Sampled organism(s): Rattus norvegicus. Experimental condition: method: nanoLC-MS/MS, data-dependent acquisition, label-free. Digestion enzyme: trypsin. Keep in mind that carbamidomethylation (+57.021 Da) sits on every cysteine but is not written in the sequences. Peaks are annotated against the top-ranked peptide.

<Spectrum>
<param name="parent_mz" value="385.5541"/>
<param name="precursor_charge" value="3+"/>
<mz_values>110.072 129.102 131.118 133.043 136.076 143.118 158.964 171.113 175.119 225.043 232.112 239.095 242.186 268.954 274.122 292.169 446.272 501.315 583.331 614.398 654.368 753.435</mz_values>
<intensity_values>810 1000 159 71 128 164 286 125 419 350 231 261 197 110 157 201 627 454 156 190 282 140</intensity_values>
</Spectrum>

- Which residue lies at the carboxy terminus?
  The residue is arginine (R).

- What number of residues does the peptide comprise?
  The peptide is 10 residues long.

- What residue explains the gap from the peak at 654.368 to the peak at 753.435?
  With a residue mass of 99.068, valine (V) matches the gap of 99.067.

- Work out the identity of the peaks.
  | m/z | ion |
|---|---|
| 110.07 | imm(H) |
| 133.04 | imm(C(cam)) |
| 143.12 | VA-CO internal |
| 171.11 | VA internal |
| 175.12 | y1+ |
| 242.19 | b2+ |
| 274.12 | LC internal |
| 292.17 | y5++ |
| 446.27 | y4+ |
| 583.33 | y5+ |
| 654.37 | y6+ |
| 753.44 | y7+ |

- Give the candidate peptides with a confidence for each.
  KLCVAHGITR (prob. 0.99)

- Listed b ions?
  b2.

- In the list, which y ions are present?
  y1, y4, y5, y6 and y7.

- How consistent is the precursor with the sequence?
  Theoretical m/z = 385.5536, thus error = +1.3 ppm.